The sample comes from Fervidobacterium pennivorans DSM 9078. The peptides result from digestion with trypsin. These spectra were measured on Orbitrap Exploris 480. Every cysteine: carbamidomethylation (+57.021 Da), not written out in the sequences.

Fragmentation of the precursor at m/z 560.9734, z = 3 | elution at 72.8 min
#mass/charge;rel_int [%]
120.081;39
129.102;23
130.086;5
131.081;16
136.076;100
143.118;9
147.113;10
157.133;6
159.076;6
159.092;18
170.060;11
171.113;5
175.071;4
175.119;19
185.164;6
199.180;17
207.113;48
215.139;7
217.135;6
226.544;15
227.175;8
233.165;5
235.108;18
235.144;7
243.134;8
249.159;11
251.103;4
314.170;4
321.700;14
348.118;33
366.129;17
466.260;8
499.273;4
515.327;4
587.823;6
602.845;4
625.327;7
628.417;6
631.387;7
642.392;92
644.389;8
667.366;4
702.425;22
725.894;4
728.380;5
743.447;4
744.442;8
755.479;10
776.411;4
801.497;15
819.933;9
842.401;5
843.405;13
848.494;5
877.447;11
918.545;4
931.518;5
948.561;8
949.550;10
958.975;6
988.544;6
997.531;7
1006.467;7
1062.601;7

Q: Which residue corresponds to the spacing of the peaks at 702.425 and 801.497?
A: The residue matching the gap of 99.072 is valine (V), residue mass 99.068.

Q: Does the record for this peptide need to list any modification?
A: No, nothing to report.

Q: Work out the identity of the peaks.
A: immonium F 120.081, y1 175.119, a2 207.113, b2 235.108, internal-LEA 314.170, y11^2 602.845, y5 631.387, y12^2 667.366, y6 702.425, y7 801.497, y8 948.561, y9 1062.601

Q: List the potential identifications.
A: SFLEAANFVATVQKR, 99%

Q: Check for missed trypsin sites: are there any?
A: The missed-cleavage count is 1, with no cut after K14.

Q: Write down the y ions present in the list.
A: y1, y5, y6, y7, y8, y9, y11 and y12.